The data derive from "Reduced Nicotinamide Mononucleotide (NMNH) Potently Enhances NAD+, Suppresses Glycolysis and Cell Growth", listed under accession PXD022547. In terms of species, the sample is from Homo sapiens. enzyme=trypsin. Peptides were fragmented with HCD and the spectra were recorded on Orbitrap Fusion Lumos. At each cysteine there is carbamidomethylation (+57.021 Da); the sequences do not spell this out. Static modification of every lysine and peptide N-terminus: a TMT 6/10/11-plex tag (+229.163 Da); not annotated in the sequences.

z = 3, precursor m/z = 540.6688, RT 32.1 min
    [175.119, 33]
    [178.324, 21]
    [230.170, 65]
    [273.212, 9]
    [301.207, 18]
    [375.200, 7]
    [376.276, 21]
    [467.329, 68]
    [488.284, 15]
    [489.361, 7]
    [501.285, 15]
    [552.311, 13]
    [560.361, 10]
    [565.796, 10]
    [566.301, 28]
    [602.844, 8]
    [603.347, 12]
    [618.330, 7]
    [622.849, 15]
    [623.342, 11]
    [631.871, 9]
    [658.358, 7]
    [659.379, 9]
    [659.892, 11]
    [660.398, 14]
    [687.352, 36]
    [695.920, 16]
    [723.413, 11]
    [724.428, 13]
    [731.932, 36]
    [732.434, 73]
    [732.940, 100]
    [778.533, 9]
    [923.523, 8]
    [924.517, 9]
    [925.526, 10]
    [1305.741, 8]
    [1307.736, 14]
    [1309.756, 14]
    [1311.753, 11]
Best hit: AAEADSKLK - confident
Calculated monoisotopic mass: 1618.9863 Da
Precursor error: -1.0 ppm
Explained intensity: 32%
Cleavages seen: 5 of 8
Organism: Homo sapiens
Peaks accounted for: 230.170 tag ion | 273.212 a1 | 301.207 b1 | 376.276 y1 | 467.329 y4^2 | 489.361 y2 | 501.285 b3 | 560.361 y6^2 | 660.398 y8^2 | 687.352 b5